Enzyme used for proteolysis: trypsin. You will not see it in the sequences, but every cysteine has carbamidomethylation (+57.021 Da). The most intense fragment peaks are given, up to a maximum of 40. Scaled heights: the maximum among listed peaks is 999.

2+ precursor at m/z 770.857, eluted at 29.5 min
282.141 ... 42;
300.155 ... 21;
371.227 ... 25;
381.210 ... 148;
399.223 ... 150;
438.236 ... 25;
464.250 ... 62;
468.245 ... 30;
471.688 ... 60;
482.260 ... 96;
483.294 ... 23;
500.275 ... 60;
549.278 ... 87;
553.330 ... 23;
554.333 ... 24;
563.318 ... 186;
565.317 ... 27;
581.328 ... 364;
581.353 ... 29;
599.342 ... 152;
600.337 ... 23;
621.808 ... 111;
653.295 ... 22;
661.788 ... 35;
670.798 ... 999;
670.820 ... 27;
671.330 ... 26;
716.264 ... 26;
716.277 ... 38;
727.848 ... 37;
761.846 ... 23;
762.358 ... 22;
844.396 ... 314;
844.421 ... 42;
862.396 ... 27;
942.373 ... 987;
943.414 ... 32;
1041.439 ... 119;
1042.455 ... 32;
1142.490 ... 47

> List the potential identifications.
SLPTTVPES[Phospho]PNYR [near certain]

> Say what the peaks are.
300.155 = int(PTT) | 371.227 = a4 | 381.210 = b4-H2O | 399.223 = b4 | 471.688 = y7++ | 482.260 = b5-H2O | 500.275 = b5 | 549.278 = y4 | 581.328 = b6-H2O | 599.342 = b6 | 621.808 = y11-H3PO4++ | 661.788 = y11-H2O++ | 670.798 = y11++ | 716.277 = y5 | 761.846 = p-H2O++ | 844.396 = y7-H3PO4 | 942.373 = y7 | 1041.439 = y8 | 1142.490 = y9

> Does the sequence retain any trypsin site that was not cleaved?
None present.

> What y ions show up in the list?
y4, y5, y7, y8, y9 and y11.